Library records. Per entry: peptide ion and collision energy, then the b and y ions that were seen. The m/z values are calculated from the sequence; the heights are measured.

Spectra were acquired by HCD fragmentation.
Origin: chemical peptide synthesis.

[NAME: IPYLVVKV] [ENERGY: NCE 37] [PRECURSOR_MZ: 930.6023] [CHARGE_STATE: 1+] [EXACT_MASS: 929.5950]
• 211.14 ... 20.8 [b2]
• 246.18 ... 11.0 [y2]
• 345.25 ... 3.6 [y3]
• 374.21 ... 100.0 [b3]
• 487.29 ... 22.0 [b4]
• 586.36 ... 8.6 [b5]

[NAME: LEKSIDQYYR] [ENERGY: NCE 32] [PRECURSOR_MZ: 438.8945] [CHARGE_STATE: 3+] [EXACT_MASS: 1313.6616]
• 175.12 ... 55.9 [y1]
• 243.13 ... 18.2 [b2]
• 251.13 ... 1.9 [y3^2+]
• 338.18 ... 100.0 [y2]
• 343.69 ... 2.2 [b6^2+]
• 371.23 ... 4.1 [b3]
• 458.26 ... 12.0 [b4]
• 501.25 ... 95.7 [y3]
• 536.77 ... 21.0 [y8^2+]
• 571.34 ... 3.2 [b5]
• 601.30 ... 7.0 [y9^2+]
• 629.30 ... 68.8 [y4]
• 686.37 ... 11.2 [b6]
• 744.33 ... 49.6 [y5]
• 814.43 ... 2.6 [b7]
• 857.42 ... 22.9 [y6]
• 944.45 ... 87.7 [y7]

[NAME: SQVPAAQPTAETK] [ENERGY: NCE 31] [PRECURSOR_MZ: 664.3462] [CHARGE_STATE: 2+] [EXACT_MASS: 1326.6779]
• 147.11 ... 1.3 [y1]
• 216.10 ... 100.0 [b2]
• 248.16 ... 3.2 [y2]
• 315.17 ... 21.2 [b3]
• 377.20 ... 0.8 [y3]
• 412.22 ... 0.4 [b4]
• 448.24 ... 1.0 [y4]
• 507.27 ... 43.4 [y10^2+]
• 549.29 ... 0.7 [y5]
• 554.29 ... 0.8 [b6]
• 556.80 ... 8.2 [y11^2+]
• 646.34 ... 21.6 [y6]
• 682.35 ... 0.8 [b7]
• 774.40 ... 3.4 [y7]
• 845.44 ... 8.1 [y8]
• 916.47 ... 5.6 [y9]
• 1013.53 ... 74.5 [y10]
• 1112.59 ... 6.0 [y11]